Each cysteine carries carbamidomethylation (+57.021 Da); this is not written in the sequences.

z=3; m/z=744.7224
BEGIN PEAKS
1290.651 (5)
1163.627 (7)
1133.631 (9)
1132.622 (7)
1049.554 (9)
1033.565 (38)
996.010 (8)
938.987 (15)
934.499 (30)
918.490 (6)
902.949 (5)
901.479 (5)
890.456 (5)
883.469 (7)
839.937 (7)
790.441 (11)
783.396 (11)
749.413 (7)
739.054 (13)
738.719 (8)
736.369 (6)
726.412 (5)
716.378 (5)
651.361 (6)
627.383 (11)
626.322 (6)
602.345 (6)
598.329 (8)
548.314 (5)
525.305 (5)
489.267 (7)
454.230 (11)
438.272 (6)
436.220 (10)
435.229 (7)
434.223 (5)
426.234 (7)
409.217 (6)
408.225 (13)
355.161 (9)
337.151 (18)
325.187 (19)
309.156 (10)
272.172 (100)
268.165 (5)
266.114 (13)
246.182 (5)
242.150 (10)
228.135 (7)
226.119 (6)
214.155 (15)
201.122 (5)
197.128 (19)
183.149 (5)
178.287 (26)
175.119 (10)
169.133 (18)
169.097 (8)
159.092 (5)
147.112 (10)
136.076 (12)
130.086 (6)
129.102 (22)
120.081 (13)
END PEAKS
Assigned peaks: [(120.081, "imm F"), (129.102, "y1-H2O"), (130.086, "y1-NH3"), (147.112, "y1"), (201.122, "y2-NH3"), (214.155, "a2"), (242.150, "b2"), (325.187, "int(INP)"), (426.234, "int(INPT)"), (436.220, "b4-NH3"), (525.305, "y9++"), (738.719, "precursor-H2O+++"), (739.054, "precursor-NH3+++"), (783.396, "y14++"), (839.937, "y15++"), (890.456, "y16++"), (938.987, "y17++"), (996.010, "y18++")]
Possible sequences:
  QINPTLGSQEDFKDLLQSAK (90%)
Mods: none | Monoisotopic mass: 2231.1434 Da | Cleavages seen: 7 of 19 | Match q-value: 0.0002 | Species: Mus musculus | Neutral mass: 2231.145 Da | Order not shown by the fragments: Q1-I2, G7-D11, F12-A19

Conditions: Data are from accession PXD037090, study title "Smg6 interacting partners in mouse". Derived from Mus musculus. Adult mouse testis lysate in nondenaturing buffer; IP with anti-SMG6, anti-SMG7 or rabbit IgG on Dynabeads Protein G; washed; nanoLC (C18, 30 min gradient) Orbitrap MS with HCD data-dependent acquisition. Conditions of this sample: material: chromatoid body from testis; genotype: control (Smg6 floxed, Ngn3-Cre negative); extract: DDX4 immunoprecipitation (chromatoid body isolation). The proteins underwent trypsin digestion. The measurements used LTQ Orbitrap Elite as the mass spectrometer and HCD for fragmentation.